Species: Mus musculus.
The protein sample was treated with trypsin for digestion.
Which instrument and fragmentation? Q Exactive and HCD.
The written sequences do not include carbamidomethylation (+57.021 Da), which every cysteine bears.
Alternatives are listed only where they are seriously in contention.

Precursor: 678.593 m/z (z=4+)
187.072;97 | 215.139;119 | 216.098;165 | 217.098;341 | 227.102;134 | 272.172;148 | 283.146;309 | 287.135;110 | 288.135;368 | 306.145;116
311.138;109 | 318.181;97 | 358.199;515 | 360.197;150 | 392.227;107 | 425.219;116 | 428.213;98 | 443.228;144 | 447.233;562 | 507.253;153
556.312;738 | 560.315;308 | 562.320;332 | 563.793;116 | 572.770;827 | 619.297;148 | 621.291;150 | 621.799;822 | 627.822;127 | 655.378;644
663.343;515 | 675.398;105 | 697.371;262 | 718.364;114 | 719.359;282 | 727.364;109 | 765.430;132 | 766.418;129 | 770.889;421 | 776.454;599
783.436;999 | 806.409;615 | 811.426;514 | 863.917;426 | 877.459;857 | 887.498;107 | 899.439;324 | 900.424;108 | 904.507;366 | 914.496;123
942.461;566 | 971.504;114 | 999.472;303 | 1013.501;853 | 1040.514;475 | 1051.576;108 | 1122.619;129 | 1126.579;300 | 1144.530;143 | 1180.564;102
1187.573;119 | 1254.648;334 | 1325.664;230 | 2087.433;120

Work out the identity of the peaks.
783.436 b7, 1013.501 y9, 556.312 b5, 655.378 b6, 806.409 y15²⁺, 942.461 y8, 447.233 y4, 663.343 y12²⁺, 811.426 y7, 863.917 y16²⁺, 770.889 y14²⁺, 1254.648 y11, 899.439 y17²⁺, 560.315 y5, 999.472 b19-NH3²⁺, 1126.579 y10, 719.359 y20³⁺, 697.371 y6, 1325.664 y12, 216.098 internal SQ, 507.253 y9²⁺, 360.197 y3, 621.291 b12-NH3²⁺, 443.228 b4, 765.430 b7-H2O, 766.418 b7-NH3, 627.822 y11²⁺, 425.219 b4-H2O, 563.793 y10²⁺, 718.364 y13-H2O²⁺, 287.135 internal ASQ, 727.364 y13²⁺, 392.227 b7²⁺, 428.213 internal ENAL, 187.072 internal AD

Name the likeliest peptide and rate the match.
KENALVQMADASQAQLAMNHLSGQR (prob. 99%)

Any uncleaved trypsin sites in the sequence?
1 altogether: after K1.

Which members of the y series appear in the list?
y3, y4, y5, y6, y7, y8, y9, y10, y11, y12, y13, y14, y15, y16, y17 and y20.

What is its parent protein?
Polypyrimidine tract-binding protein 3 (Ptbp3, Q8BHD7), residues 366 to 390.